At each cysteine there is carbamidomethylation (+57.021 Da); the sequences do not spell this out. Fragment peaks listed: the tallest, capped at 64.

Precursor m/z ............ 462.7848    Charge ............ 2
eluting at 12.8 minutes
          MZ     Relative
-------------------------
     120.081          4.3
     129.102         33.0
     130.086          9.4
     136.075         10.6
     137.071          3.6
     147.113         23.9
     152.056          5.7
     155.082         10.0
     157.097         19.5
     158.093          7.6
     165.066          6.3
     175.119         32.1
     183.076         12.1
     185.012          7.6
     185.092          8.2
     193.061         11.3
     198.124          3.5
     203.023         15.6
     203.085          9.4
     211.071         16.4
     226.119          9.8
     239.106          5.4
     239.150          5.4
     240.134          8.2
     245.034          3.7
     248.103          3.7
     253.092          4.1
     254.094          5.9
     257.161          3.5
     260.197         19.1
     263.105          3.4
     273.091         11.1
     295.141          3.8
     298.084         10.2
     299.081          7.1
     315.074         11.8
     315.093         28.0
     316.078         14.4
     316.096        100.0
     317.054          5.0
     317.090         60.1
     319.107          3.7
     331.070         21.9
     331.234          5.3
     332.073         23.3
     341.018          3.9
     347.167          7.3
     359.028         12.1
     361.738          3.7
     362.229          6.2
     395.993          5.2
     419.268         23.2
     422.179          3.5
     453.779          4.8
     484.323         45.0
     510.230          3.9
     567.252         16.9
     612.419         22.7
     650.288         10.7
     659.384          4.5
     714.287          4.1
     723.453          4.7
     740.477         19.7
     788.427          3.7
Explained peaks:
175.119: y1
484.323: y4
612.419: y5
740.477: y6
419.268: y7(2+)
185.092: b2
158.093: y1-17
257.161: y2-17
723.453: y6-17
362.229: y6-17(2+)
295.141: b3-18
157.097: a2
453.779: p-18(2+)
Peptide: SPQKPIVR
Confidence in the match: 0.99
Mods: none
Calculated mass: 923.5553 Da
Matched intensity: 24%
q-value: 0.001
From protein: Serine/threonine-protein kinase B-raf (BRAF, P15056)
Residues: 151-158
Taxon: Homo sapiens
Stretches of unproven order: P5-V7

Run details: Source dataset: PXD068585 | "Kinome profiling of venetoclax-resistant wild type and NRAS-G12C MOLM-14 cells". Sample from Homo sapiens. Digestion enzyme: trypsin. Spectra from Q Exactive HF, fragmentation method HCD.